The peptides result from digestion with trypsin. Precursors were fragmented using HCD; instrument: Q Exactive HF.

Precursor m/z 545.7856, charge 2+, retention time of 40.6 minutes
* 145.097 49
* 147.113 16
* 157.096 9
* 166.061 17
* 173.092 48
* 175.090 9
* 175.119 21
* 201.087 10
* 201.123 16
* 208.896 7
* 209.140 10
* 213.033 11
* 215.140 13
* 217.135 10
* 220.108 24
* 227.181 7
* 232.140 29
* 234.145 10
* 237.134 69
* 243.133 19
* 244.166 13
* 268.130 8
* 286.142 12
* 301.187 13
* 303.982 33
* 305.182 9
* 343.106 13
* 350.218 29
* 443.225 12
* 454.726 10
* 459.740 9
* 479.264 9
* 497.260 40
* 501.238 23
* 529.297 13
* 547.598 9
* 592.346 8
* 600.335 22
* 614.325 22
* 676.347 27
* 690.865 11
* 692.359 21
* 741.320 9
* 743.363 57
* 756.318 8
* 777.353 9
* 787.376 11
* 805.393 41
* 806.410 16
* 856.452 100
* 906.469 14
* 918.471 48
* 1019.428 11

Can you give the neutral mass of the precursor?
Multiplying (m/z − 1.00728) by 2 gives a neutral mass of 1089.557 Da.

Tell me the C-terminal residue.
Lysine, written K.

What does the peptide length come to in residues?
Number of residues: 10.

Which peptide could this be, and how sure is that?
  TALEEEIASK 0.99

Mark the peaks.
145.097 → a2
173.092 → b2
918.471 → y8
805.393 → y7
676.347 → y6
147.113 → y1
529.297 → y5-H2O
787.376 → y7-H2O
234.145 → y2
459.740 → y8²⁺
305.182 → y3

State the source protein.
IQ motif containing GTPase activating protein 2 (IQGAP2, A0AAA9TLU6), residues 945 to 954.

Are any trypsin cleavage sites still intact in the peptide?
Missed sites: 0.

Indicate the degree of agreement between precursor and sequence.
Calculation gives m/z 545.7850, hence an error of +1.2 ppm.

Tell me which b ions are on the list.
b2.